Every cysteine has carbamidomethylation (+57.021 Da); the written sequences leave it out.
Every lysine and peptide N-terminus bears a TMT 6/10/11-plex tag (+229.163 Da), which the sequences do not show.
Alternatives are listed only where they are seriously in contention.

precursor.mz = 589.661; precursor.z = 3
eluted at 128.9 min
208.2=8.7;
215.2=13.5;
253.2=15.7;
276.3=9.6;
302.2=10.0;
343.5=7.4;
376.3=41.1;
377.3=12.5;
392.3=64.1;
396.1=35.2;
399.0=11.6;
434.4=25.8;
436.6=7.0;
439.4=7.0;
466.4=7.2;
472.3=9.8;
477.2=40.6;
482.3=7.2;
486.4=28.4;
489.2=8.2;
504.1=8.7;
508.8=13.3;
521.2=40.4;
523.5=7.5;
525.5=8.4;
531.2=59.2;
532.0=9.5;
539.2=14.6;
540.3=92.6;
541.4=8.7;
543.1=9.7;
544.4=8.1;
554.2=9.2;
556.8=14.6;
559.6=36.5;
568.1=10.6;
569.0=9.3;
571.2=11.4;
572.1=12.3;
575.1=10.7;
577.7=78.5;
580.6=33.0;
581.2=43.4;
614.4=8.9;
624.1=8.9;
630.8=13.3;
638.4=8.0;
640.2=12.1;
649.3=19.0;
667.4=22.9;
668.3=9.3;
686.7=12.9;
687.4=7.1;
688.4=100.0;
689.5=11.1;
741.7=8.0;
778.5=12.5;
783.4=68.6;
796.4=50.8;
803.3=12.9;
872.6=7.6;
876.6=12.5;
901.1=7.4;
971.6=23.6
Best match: MLTIPSVFQSGTTR
Estimated confidence: high, 99%
Competing matches: -
Calculated monoisotopic mass: 1765.9599 Da
Bonds covered: 6 of 13
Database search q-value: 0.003
From protein: Ca2+:Cation Antiporter (PAPYR_8072, A0ABQ8UBL4)
Taxon: Paratrimastix pyriformis
Precursor neutral mass: 1765.961 Da
Ion assignments:
208.2=8.7 ?;
215.2=13.5 ?;
253.2=15.7 ?;
276.3=9.6 ?;
302.2=10.0 ?;
343.5=7.4 ?;
376.3=41.1 ?;
377.3=12.5 ?;
392.3=64.1 ?;
396.1=35.2 ?;
399.0=11.6 y(7)++;
434.4=25.8 y(4);
436.6=7.0 ?;
439.4=7.0 y(8)-H2O++;
466.4=7.2 ?;
472.3=9.8 ?;
477.2=40.6 b(7)-H2O++;
482.3=7.2 ?;
486.4=28.4 b(7)++;
489.2=8.2 ?;
504.1=8.7 ?;
508.8=13.3 ?;
521.2=40.4 y(5);
523.5=7.5 ?;
525.5=8.4 ?;
531.2=59.2 ?;
532.0=9.5 ?;
539.2=14.6 ?;
540.3=92.6 y(10)++;
541.4=8.7 ?;
543.1=9.7 ?;
544.4=8.1 ?;
554.2=9.2 ?;
556.8=14.6 ?;
559.6=36.5 b(8)++;
568.1=10.6 ?;
569.0=9.3 ?;
571.2=11.4 ?;
572.1=12.3 ?;
575.1=10.7 ?;
577.7=78.5 ?;
580.6=33.0 ?;
581.2=43.4 ?;
614.4=8.9 ?;
624.1=8.9 b(9)++;
630.8=13.3 ?;
638.4=8.0 y(12)-H2O++;
640.2=12.1 ?;
649.3=19.0 y(6);
667.4=22.9 b(10)++;
668.3=9.3 ?;
686.7=12.9 ?;
687.4=7.1 ?;
688.4=100.0 b(4);
689.5=11.1 b(4) isotope;
741.7=8.0 ?;
778.5=12.5 ?;
783.4=68.6 ?;
796.4=50.8 y(7);
803.3=12.9 ?;
872.6=7.6 b(6);
876.6=12.5 ?;
901.1=7.4 ?;
971.6=23.6 b(7)

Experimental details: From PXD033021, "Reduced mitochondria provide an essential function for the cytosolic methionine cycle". The sample was taken from Paratrimastix pyriformis. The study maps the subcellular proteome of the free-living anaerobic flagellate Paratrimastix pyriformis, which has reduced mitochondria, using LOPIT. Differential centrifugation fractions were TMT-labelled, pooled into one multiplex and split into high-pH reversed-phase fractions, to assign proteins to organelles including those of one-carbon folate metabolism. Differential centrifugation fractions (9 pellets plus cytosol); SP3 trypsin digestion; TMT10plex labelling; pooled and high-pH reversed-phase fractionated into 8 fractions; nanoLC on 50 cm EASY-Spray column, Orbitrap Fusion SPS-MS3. Protein digestion was performed with trypsin. Tandem mass spectra were obtained on Orbitrap Fusion by means of CID fragmentation. Low-resolution MS/MS; allow 0.5 m/z on fragment masses.